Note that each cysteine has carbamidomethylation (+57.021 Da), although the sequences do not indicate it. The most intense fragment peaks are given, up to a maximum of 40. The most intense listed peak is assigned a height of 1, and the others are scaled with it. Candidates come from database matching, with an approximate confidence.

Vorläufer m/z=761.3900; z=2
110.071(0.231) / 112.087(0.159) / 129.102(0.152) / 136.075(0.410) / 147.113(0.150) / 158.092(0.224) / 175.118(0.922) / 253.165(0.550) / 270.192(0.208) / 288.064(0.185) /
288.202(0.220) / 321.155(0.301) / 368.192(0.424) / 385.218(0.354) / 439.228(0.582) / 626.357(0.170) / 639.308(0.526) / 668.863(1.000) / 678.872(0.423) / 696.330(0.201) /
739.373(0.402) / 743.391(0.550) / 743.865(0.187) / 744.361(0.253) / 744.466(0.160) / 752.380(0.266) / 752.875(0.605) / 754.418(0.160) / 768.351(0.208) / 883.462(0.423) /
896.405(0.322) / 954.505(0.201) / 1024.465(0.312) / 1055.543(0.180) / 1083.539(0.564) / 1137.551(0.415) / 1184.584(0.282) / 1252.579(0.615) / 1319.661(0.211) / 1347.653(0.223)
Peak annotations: imm. R-NH3 = 112.087; imm. Y = 136.075; y1-NH3 = 158.092; y1 = 175.118; b2-NH3 = 253.165; b2 = 270.192; y2-NH3 = 321.155; b3-NH3 = 368.192; b3 = 385.218; y3 = 439.228; b5 = 626.357; y5 = 639.308; y11-NH3 2+ = 696.330; precursor-H2O 2+ = 752.380; precursor-NH3 2+ = 752.875; b6 = 754.418; y6 = 768.351; b7 = 883.462; y7 = 896.405; b8 = 954.505; y8 = 1024.465; a9 = 1055.543; b9 = 1083.539; y9 = 1137.551; b10 = 1184.584; y10 = 1252.579; a11 = 1319.661; b11 = 1347.653
Plausible peptides:
  LRDLQQEAETYR, 0.90
Formula: C64H104N20O23; Mass error: +4.7 ppm; Matched intensity: 72%; Source protein: Golgin subfamily A member 4 (GOLGA4, Q13439); Protein positions: 555-566; Order not fixed by the main ion series: L1-R2

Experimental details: This sample is of Homo sapiens origin. Conditions of this sample: strain: HEK293; material: cells; extract: total proteome; method: SILAC labelling; fraction: 01. The proteins underwent trypsin digestion. MS/MS fragmentation: HCD.